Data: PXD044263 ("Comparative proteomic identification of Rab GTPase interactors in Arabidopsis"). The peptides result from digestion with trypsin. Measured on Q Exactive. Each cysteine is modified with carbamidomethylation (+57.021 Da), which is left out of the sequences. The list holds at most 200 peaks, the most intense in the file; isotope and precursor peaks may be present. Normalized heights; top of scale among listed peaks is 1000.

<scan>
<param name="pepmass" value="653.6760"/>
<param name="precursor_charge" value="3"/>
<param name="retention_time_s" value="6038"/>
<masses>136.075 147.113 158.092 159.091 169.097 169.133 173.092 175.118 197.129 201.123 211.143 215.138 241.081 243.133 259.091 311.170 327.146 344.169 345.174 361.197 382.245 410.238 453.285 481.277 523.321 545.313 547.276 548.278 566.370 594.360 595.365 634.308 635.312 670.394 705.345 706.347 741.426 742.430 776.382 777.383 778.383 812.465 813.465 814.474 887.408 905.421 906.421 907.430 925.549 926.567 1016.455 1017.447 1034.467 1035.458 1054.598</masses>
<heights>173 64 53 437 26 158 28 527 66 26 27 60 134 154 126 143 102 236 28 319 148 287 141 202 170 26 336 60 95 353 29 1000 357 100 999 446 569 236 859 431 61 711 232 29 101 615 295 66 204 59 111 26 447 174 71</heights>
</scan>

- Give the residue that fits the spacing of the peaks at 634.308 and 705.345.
  Between the peaks lies a gap of 71.037, matching alanine (A), for which the residue mass is 71.037.

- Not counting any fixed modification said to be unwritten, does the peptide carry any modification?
  No.

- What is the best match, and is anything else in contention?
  {"APVGGVLFALEEAASWWR": "near certain"}

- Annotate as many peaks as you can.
  y1-17 = 158.092; imm(W) = 159.091; b2 = 169.097; int. PV-28 = 169.133; y1 = 175.118; int. PV = 197.129; int. LE-28 = 215.138; int. EE-18 = 241.081; int. LE = 243.133; int. EE = 259.091; int. PVGG = 311.170; y2-17 = 344.169; y2-17+i = 345.174; y2 = 361.197; int. PVGGV = 410.238; b6 = 481.277; int. PVGGVL = 523.321; y3 = 547.276; y3+i = 548.278; b7 = 594.360; b7+i = 595.365; y4 = 634.308; y4+i = 635.312; y5 = 705.345; y5+i = 706.347; b8 = 741.426; b8+i = 742.430; y6 = 776.382; y6+i = 777.383; y6+2i = 778.383; b9 = 812.465; b9+i = 813.465; b9+2i = 814.474; y7-18 = 887.408; y7 = 905.421; y7+i = 906.421; y7+2i = 907.430; b10 = 925.549; y8-18 = 1016.455; y8 = 1034.467; b11 = 1054.598